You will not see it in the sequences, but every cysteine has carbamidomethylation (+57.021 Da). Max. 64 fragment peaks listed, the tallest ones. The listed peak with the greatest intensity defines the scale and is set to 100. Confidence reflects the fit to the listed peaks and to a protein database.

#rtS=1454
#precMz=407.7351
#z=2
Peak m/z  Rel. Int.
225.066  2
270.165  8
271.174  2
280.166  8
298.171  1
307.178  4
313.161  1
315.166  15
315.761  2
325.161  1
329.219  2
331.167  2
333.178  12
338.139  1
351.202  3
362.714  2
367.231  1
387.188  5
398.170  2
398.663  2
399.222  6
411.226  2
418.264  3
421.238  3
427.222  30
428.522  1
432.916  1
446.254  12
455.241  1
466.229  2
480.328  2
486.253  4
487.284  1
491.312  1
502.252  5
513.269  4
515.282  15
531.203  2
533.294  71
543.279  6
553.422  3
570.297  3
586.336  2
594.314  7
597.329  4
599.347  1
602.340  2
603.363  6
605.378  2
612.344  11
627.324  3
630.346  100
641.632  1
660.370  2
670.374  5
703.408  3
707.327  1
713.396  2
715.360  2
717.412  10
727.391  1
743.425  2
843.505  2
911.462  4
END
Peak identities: {"y3 +EGK": 333.178, "y4 +L": 446.254, "y5 +S": 533.294, "y6 +P": 630.346, "y7 +L": 743.425, "y3-H2O": 315.166, "y5-H2O": 515.282, "y6-H2O": 612.344, "b4-H2O": 351.202, "p-NH3++": 399.222, "int. SLEG": 387.188, "int. PSLE": 427.222}
Assignment: ALPSLEGK 98%
Modifications: none
Error: -4.9 ppm
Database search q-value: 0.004
Observed mass: 813.456 Da

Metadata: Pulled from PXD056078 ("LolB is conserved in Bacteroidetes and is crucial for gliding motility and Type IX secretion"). The sample originates from Flavobacterium johnsoniae. The peptides result from digestion with trypsin. Run on timsTOF Pro.